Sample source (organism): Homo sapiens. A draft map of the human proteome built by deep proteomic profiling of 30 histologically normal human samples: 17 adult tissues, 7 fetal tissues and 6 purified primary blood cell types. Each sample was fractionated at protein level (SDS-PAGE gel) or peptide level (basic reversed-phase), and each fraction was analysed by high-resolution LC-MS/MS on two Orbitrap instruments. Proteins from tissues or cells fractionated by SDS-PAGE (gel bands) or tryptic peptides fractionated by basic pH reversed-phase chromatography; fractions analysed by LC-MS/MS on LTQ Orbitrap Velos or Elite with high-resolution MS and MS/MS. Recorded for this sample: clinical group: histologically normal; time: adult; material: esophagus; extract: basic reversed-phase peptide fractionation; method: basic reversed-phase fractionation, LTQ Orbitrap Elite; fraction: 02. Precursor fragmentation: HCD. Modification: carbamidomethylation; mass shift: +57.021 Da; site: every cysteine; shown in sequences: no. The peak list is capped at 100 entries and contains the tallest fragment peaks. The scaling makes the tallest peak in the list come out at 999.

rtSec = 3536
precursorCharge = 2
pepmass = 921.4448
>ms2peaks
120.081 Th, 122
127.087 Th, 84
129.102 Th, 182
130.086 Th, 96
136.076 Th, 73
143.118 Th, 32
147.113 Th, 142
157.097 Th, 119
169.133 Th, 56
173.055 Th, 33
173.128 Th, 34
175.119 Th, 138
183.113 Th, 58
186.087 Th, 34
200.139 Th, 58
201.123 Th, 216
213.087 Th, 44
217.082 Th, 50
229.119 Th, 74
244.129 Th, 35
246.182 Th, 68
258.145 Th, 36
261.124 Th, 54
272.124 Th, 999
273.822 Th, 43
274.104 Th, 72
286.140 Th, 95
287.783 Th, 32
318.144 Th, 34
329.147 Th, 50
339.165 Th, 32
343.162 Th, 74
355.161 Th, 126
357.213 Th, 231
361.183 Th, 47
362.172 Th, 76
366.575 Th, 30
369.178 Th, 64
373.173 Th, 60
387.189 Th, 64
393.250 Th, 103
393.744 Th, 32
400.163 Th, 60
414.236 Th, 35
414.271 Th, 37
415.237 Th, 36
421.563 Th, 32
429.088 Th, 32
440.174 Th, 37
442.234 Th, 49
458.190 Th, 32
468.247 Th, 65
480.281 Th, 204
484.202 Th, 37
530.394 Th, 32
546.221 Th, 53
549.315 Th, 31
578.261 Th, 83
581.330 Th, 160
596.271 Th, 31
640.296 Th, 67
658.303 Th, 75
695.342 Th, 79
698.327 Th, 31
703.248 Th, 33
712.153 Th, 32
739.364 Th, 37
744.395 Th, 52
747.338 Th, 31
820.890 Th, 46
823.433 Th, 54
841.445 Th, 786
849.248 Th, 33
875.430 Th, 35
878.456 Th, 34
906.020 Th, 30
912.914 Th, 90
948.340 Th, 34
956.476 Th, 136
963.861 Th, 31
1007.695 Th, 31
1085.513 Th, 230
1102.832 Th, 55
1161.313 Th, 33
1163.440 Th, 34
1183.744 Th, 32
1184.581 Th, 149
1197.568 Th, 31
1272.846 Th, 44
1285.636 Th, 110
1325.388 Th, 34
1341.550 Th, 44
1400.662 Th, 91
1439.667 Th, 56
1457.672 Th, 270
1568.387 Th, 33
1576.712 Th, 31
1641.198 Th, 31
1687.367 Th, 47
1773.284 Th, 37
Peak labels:
  147.113 y1 +K
  246.182 y2 +V
  393.250 y3 +F
  480.281 y4 +S
  581.330 y5 +T
  744.395 y6 +Y
  841.445 y7 +P
  956.476 y8 +D
  1085.513 y9 +E
  1184.581 y10 +V
  1285.636 y11 +T
  1400.662 y12 +D
  1457.672 y13 +G
  157.097 b2 +VG
  272.124 b3 +D
  442.234 b5 +IG
  658.303 b7 +DT
  130.086 y1-17
  823.433 y7-18
  1439.667 y13-18
  640.296 b7-18
  739.364 b8-18
  129.102 a2
  244.129 a3
  414.236 a5
  173.055 int GD
  173.128 int TV-28
  183.113 int TV-18
  201.123 int TV
  213.087 int DP
  217.082 int DT
  229.119 int DI
  261.124 int PY
  274.104 int GDT
  286.140 int GDI
  343.162 int GDIG
  362.172 int PYT
  373.173 int GDTV
  387.189 int IGDT
  596.271 int PYTSF
  695.342 int PYTSFV
  120.081 immonium F
  136.076 immonium Y
First choice: VGDIGDTVEDPYTSFVK, high
Elemental formula: C82H124N18O30
Species: Homo sapiens
Measured neutral mass: 1840.875 Da
Residues whose order the peaks leave open: V1-G2